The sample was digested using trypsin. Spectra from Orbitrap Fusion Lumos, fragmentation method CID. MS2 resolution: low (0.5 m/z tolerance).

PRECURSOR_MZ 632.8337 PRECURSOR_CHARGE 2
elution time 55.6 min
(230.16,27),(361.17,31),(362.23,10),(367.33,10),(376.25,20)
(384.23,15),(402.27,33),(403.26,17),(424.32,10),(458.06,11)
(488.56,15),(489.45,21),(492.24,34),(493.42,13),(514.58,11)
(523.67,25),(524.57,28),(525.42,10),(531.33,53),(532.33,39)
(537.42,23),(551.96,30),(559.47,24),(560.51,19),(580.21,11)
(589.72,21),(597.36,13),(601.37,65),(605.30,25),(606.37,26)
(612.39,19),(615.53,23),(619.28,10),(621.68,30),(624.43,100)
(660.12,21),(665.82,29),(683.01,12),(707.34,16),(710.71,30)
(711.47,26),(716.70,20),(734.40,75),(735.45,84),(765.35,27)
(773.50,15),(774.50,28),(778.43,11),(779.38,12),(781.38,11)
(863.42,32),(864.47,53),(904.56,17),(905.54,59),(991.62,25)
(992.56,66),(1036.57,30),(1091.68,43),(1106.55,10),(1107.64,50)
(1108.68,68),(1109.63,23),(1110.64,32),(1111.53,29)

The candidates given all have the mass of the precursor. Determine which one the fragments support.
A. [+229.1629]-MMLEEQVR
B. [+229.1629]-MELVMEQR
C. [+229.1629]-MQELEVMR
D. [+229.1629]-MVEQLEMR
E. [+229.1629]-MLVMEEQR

Option A: [+229.1629]-MMLEEQVR. Per candidate, the matched b and y ions number 11 for A, 2 for B, 3 for C, 4 for D and 2 for E.

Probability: 99%
Annotated peaks:
y3: 402.27
y4: 531.33
y6: 773.50
y7: 904.56
b1: 361.17
b2: 492.24
b3: 605.30
b4: 734.40
b5: 863.42
b6: 991.62
y3-18: 384.23
b1 isotope: 362.23
b2 isotope: 493.42